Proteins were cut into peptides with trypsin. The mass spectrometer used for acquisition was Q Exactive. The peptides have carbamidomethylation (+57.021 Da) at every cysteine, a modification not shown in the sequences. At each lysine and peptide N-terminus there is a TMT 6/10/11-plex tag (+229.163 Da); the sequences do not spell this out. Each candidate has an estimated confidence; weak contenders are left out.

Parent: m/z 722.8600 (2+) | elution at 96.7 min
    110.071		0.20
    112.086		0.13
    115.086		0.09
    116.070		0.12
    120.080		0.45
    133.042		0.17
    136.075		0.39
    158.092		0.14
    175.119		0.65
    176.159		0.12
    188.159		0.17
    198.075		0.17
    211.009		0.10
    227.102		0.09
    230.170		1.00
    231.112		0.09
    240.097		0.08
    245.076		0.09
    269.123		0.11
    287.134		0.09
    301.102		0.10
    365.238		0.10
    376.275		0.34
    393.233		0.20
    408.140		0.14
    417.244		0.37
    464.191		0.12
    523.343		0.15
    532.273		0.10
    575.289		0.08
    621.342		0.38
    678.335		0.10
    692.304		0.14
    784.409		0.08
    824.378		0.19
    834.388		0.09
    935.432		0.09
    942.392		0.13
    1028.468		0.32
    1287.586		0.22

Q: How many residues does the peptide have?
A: The peptide is 9 residues long.

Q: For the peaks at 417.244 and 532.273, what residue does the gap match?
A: The spacing of 115.029 matches aspartate (D), whose residue mass is 115.027.

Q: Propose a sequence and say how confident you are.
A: YLDYEDLER
Reliability: near certain, 99%

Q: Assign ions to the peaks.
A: 175.119 y1 +R, 417.244 y3 +LE, 532.273 y4 +D, 824.378 y6 +YE, 393.233 b1 +Y, 621.342 b3 +LD, 784.409 b4 +Y, 1028.468 b6 +ED, 158.092 y1-NH3, 287.134 y2-NH3, 365.238 a1, 408.140 internal DYE, 112.086 R-NH3 immonium, 136.075 Y immonium, 230.170 whole tag

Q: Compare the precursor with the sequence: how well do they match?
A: theoretical_mz=722.8615; error=-2.1 ppm.

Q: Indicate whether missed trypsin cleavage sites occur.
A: Missed cleavages: none.

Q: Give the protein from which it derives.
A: Lysine-specific demethylase 4C (KDM4C, Q9H3R0), residues 113 to 121.